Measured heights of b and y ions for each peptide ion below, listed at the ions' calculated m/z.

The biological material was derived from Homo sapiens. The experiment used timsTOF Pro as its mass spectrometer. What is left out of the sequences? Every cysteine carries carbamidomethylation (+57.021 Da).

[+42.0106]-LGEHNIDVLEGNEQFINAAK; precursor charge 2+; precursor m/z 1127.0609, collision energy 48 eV
mz[403.230]=54 (y(4))
mz[516.314]=47 (y(5))
mz[593.268]=74 (b(5))
mz[663.382]=55 (y(6))
mz[706.352]=67 (b(6))
mz[821.379]=68 (b(7))
mz[920.447]=68 (b(8))
mz[920.484]=17 (y(8))
mz[1033.531]=100 (b(9))
mz[1034.526]=56 (y(9))
mz[1091.548]=59 (y(10))
mz[1162.574]=17 (b(10))
mz[1220.591]=47 (y(11))
mz[1333.638]=44 (b(12))
mz[1333.675]=34 (y(12))
mz[1432.743]=32 (y(13))
mz[1547.770]=71 (y(14))

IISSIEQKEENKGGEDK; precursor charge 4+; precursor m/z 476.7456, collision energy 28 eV
mz[262.140]=62 (y(2))
mz[314.207]=67 (b(3))
mz[448.204]=64 (y(4))
mz[505.225]=57 (y(5))
mz[567.275]=60 (y(10)++)
mz[631.305]=44 (y(11)++)
mz[633.320]=53 (y(6))
mz[695.826]=100 (y(12)++)
mz[747.363]=38 (y(7))
mz[752.368]=44 (y(13)++)
mz[795.884]=33 (y(14)++)
mz[839.400]=57 (y(15)++)
mz[1005.448]=79 (y(9))
mz[1133.543]=62 (y(10))

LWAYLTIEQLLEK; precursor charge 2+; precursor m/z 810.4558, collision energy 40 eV
mz[300.171]=74 (b(2))
mz[371.208]=60 (b(3))
mz[502.324]=66 (y(4))
mz[534.271]=43 (b(4))
mz[630.382]=67 (y(5))
mz[647.355]=68 (b(5))
mz[759.425]=59 (y(6))
mz[861.487]=7 (b(7))
mz[872.509]=39 (y(7))
mz[973.556]=100 (y(8))
mz[1086.641]=39 (y(9))
mz[1249.704]=7 (y(10))
mz[1320.741]=44 (y(11))
mz[1506.820]=33 (y(12))

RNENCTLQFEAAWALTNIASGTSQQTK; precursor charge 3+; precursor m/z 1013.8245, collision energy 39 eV
mz[504.278]=83 (y(4))
mz[591.310]=20 (y(5))
mz[682.307]=79 (b(11)++)
mz[749.379]=44 (y(7))
mz[836.411]=100 (y(8))
mz[846.383]=72 (b(14)++)
mz[902.925]=93 (b(15)++)
mz[907.448]=85 (y(9))
mz[1016.458]=72 (b(8))
mz[1067.013]=65 (b(18)++)
mz[1102.531]=85 (b(19)++)
mz[1235.623]=91 (y(12))

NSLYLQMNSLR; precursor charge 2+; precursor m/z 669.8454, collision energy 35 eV
mz[202.082]=15 (b(2))
mz[288.203]=8 (y(2))
mz[315.166]=18 (b(3))
mz[375.235]=11 (y(3))
mz[478.230]=8 (b(4))
mz[489.278]=18 (y(4))
mz[591.314]=5 (b(5))
mz[620.318]=33 (y(5))
mz[719.372]=4 (b(6))
mz[748.377]=100 (y(6))
mz[850.413]=10 (b(7))
mz[861.461]=73 (y(7))
mz[1024.524]=71 (y(8))
mz[1137.609]=18 (y(9))
mz[1164.572]=1 (b(10))